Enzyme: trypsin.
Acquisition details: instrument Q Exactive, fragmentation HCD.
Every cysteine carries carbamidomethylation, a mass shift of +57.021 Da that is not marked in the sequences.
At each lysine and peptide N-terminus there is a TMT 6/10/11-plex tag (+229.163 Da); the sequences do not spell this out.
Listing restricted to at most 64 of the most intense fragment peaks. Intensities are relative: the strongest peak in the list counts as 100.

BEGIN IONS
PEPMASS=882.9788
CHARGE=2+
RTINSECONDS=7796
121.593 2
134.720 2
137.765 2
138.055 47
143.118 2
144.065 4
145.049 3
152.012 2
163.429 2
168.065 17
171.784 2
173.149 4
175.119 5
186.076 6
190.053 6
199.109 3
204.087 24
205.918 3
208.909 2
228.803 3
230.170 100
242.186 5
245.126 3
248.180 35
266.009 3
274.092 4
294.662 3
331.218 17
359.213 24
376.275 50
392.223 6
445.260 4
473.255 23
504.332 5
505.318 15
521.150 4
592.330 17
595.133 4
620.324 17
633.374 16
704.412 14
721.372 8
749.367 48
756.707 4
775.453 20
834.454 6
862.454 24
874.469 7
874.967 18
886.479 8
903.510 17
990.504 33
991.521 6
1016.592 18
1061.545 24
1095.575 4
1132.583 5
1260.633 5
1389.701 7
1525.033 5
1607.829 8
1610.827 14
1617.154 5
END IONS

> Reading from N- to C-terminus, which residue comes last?
That is lysine (K).

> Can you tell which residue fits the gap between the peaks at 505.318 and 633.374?
The peaks are 128.056 apart, matching glutamine (Q) with residue mass 128.059.

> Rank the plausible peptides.
ENFELQAAQEK 0.99

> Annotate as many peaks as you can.
whole tag 230.170, y1 376.275, b4 749.367, b6 990.504, b5 862.454, b1 359.213, b7 1061.545, b2 473.255, y5 775.453, y7 1016.592, a3 592.330, a1 331.218, b3 620.324, y6 903.510, y3 633.374, y2 505.318, y4 704.412, y6-17 886.479, a4 721.372, parent-17(2+) 874.469, a5 834.454, b9 1260.633, b8 1132.583, a2 445.260

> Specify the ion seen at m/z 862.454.
The annotation at m/z 862.454 is b5, which stands for the first 5 residues (ENFEL), charge 1+.